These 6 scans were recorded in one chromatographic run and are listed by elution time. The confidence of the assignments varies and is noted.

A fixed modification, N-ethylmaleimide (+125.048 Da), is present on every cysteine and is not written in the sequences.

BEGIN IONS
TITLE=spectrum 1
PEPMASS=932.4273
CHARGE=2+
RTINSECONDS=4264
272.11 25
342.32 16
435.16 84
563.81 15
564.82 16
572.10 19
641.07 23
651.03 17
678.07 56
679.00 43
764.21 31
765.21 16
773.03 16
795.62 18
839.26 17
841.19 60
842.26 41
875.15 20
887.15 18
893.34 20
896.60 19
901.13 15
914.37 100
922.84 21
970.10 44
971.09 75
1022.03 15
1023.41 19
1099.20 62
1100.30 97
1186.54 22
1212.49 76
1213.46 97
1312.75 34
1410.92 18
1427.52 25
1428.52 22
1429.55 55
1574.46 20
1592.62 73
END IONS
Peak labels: 272.11 y2 | 435.16 y3 | 764.21 b7 | 765.21 b7 isotope | 795.62 y12++ | 839.26 y13++ | 893.34 b8 | 1100.30 y8 | 1213.46 y9 | 1312.75 y10 | 1427.52 y11 | 1428.52 y11 isotope | 1429.55 b12 | 1574.46 b13-H2O | 1592.62 b13
Best match: VSSYDVLEEYN(deam)EYPR (confidence 55%); VSSYDVLEEYNEYPR selected as M+1 (confidence 35%)
Measured neutral mass: 1862.840 Da

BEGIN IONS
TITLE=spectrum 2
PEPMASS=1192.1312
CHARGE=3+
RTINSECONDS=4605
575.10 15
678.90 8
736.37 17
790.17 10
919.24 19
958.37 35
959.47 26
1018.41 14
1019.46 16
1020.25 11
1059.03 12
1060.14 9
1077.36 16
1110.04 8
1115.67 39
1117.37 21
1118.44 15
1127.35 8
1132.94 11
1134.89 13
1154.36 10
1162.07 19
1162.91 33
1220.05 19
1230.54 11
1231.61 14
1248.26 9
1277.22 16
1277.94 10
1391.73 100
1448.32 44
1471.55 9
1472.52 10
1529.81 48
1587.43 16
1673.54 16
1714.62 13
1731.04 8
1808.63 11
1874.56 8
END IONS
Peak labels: 575.10 y4 | 736.37 y12++ | 958.37 y8 | 959.47 y8 isotope | 1077.36 y25+++ | 1115.67 y26+++ | 1117.37 b9-H2O | 1118.44 b9-H2O isotope | 1134.89 b18-H2O++ | 1154.36 y27+++ or y18-NH3++ | 1162.91 y18++ | 1220.05 y19++ | 1277.22 y20++ | 1391.73 y21++ | 1448.32 y22++ | 1471.55 y12 | 1472.52 y12 isotope | 1529.81 y23++ | 1587.43 y24++ | 1673.54 y26++ | 1714.62 b27++ | 1731.04 y27++ | 1874.56 b15
Best match: LDDGDYLCDDGCHN(deam)SCPSCTPGQTQHYK selected as M+1 (confidence 60%); LDDGDYLCDDGCHNSCPSCTPGQTQHYK selected as M+2 (confidence 20%); none of these (confidence 20%)
Source protein: Mucin-2 (Fcgbp, E9Q9C6); Measured neutral mass: 3573.372 Da (M+1 peak)

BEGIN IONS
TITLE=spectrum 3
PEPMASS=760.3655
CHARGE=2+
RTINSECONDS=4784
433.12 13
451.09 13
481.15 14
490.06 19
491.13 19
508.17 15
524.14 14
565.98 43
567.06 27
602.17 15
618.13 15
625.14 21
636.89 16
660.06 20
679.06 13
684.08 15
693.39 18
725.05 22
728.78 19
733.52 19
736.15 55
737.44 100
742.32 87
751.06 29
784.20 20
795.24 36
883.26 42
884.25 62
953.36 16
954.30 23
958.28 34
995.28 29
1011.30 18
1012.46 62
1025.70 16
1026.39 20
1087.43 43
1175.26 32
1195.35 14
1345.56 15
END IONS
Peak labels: 433.12 y3-H2O or y7-H2O++ | 451.09 y3 | 490.06 b5-H2O | 508.17 b5 | 565.98 y4 | 618.13 b6-H2O | 679.06 y5 | 736.15 y6 | 883.26 y7 | 953.36 b9 | 1011.30 y8
Best match: GDATYQFGIDYLR selected as M+1 (confidence 75%); GDATYQ(deam)FGIDYLR (confidence 20%)
Measured neutral mass: 1518.716 Da (M+1 peak)

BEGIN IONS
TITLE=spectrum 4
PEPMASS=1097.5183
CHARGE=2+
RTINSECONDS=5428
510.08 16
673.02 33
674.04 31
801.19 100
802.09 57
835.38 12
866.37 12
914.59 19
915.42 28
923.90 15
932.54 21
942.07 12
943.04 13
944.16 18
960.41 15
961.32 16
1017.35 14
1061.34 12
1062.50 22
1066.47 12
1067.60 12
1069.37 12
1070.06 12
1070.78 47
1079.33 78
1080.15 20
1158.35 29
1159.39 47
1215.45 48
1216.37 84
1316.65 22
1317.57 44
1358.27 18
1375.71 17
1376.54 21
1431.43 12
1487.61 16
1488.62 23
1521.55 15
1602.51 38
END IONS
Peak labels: 510.08 y4 | 673.02 y5 | 801.19 y6 | 802.09 y6 isotope | 932.54 y16++ | 961.32 b9-NH3 | 1017.35 b10-H2O | 1061.34 y8 | 1158.35 y9 | 1215.45 y10 | 1316.65 y11 | 1487.61 y13
Best match: ESIDFNGNTGPFIQYTYAR selected as M+1 (confidence 95%)
Measured neutral mass: 2193.022 Da (M+1 peak)

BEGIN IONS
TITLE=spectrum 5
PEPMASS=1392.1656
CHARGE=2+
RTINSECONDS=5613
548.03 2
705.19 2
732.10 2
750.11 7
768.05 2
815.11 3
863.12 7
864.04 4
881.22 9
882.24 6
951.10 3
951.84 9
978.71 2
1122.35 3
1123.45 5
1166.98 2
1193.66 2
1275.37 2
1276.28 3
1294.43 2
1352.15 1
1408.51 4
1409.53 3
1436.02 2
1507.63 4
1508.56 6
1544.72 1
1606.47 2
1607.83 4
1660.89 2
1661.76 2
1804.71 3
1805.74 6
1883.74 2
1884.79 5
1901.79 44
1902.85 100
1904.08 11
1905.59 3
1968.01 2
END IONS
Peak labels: 750.11 b7 | 863.12 b8-H2O | 864.04 b8-H2O isotope | 881.22 b8 | 882.24 b8 isotope | 951.84 y19++ | 1122.35 y11 | 1275.37 b12 | 1294.43 y13 | 1408.51 y14 | 1409.53 y14 isotope | 1507.63 y15 | 1883.74 y19-H2O | 1884.79 y19-NH3 | 1901.79 y19
Best match: ASGYEEIMPPTVVNTASGYGTGQLPDK selected as M+1 (confidence 90%)
Measured neutral mass: 2782.317 Da (M+1 peak)

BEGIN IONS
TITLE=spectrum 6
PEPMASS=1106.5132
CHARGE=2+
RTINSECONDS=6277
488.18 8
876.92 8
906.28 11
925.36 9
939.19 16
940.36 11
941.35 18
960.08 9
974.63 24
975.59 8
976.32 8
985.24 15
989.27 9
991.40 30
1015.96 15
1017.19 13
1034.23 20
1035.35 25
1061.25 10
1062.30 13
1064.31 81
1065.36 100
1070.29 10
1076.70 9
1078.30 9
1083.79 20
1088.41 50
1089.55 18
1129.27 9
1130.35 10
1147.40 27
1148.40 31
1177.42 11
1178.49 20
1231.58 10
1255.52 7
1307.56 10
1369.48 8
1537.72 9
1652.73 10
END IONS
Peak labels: 985.24 y16++ | 1034.23 b8 | 1064.31 y9 | 1129.27 b9-H2O | 1147.40 b9 | 1177.42 y10
Best match: IEWMDTEEIPLEQESSFK selected as M+1 (confidence 40%); IEWMDTEEIPLEQ(deam)ESSFK (confidence 20%); none of these (confidence 40%)
Measured neutral mass: 2211.012 Da (M+1 peak)

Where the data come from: The protease here was trypsin. Acquisition details: instrument Orbitrap Fusion Lumos, fragmentation CID. Low-resolution MS/MS; allow 0.5 m/z on fragment masses.